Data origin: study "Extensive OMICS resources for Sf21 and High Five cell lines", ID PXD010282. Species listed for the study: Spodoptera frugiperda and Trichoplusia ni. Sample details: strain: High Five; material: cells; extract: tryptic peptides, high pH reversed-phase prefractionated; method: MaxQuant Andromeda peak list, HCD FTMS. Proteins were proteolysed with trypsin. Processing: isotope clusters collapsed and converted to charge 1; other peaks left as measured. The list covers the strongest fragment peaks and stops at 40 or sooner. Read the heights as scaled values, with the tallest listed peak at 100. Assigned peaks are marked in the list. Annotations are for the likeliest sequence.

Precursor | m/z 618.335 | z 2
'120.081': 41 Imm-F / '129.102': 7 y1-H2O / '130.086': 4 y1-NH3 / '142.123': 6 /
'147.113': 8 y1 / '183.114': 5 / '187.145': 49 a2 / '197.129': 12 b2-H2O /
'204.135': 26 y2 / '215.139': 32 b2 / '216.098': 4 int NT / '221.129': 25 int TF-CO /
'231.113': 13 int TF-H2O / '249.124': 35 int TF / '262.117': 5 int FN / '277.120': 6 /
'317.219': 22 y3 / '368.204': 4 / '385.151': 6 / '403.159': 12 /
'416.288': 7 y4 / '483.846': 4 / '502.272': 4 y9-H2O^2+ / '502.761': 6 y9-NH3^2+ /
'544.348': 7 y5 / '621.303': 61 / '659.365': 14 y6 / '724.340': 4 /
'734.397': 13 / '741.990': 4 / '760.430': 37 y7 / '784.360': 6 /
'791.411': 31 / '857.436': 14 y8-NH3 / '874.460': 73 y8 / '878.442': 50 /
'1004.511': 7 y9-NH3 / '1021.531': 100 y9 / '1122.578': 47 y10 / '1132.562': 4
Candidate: ITFNTDQVLGK
Match confidence: confident
PTMs: none
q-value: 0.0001
Observed mass: 1234.655 Da
Order not shown by the fragments: none